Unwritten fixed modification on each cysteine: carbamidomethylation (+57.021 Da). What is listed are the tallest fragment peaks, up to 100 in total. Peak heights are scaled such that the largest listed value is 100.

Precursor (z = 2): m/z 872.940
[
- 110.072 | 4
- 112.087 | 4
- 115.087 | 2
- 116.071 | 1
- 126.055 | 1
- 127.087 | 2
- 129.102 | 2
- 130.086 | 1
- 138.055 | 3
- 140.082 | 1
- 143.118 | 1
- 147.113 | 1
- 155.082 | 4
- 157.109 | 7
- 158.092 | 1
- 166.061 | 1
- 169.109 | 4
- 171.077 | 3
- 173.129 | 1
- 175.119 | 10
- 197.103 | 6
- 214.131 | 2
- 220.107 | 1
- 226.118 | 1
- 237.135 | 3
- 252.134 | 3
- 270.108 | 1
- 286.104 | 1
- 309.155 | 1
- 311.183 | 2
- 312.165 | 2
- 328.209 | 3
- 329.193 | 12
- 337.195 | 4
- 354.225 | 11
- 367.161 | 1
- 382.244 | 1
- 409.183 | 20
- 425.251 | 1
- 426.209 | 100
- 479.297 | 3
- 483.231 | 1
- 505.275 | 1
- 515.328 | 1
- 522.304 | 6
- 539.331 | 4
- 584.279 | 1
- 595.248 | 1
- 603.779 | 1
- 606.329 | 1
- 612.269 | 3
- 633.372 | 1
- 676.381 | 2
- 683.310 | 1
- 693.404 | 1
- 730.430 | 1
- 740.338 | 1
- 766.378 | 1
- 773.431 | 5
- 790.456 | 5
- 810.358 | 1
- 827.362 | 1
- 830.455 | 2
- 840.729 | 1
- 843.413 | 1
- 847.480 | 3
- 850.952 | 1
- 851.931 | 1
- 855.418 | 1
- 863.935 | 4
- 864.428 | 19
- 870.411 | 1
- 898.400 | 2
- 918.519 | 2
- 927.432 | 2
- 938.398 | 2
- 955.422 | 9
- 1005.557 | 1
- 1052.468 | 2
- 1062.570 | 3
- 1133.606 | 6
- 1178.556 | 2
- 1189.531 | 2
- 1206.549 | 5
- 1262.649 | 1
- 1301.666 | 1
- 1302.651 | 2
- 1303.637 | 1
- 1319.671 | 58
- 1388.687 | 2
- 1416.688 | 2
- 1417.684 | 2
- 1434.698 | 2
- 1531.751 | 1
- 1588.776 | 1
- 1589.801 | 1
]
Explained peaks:
* 112.087 = R-NH3 immonium
* 127.087 = internal GP-CO
* 155.082 = internal GP
* 157.109 = y1-H2O
* 158.092 = y1-NH3
* 175.119 = y1
* 197.103 = b2-NH3
* 214.131 = b2
* 226.118 = internal AGP
* 252.134 = internal GPP
* 270.108 = internal GPN(deam)
* 309.155 = internal GPPG
* 311.183 = b3
* 409.183 = b4-NH3
* 425.251 = y4-NH3
* 426.209 = b4
* 483.231 = b5
* 522.304 = y5-NH3
* 539.331 = y5
* 584.279 = a6
* 595.248 = b6-NH3
* 603.779 = b14²⁺
* 612.269 = b6
* 676.381 = y7-NH3
* 683.310 = b7
* 693.404 = y7
* 740.338 = b8
* 766.378 = y17²⁺
* 773.431 = y8-NH3
* 790.456 = y8
* 827.362 = b9
* 830.455 = y9-NH3
* 847.480 = y9
* 863.935 = precursor-H2O²⁺
* 864.428 = precursor-NH3²⁺
* 870.411 = a10
* 898.400 = b10
* 918.519 = y10
* 927.432 = a11
* 938.398 = b11-NH3
* 955.422 = b11
* 1005.557 = y11
* 1052.468 = b12
* 1062.570 = y12
* 1133.606 = y13
* 1178.556 = a14
* 1189.531 = b14-NH3
* 1206.549 = b14
* 1262.649 = y14
* 1301.666 = y15-H2O
* 1302.651 = y15-NH3
* 1319.671 = y15
* 1416.688 = y16-H2O
* 1417.684 = y16-H2O 13C
* 1434.698 = y16
* 1531.751 = y17
* 1588.776 = y18
Top candidate: RGPN(deam)GEAGSAGPPGPPGLR
Est. probability: 99%
PTMs: deamidation on N4
Elemental formula: C73H117N25O25
Matched intensity: 79%
Protein match: Collagen alpha-2(I) chain (COL1A2, P08123)
Species: Homo sapiens
Observed mass: 1743.865 Da

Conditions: The sample under study is from Homo sapiens. Digest: trypsin. Precursor fragmentation: HCD.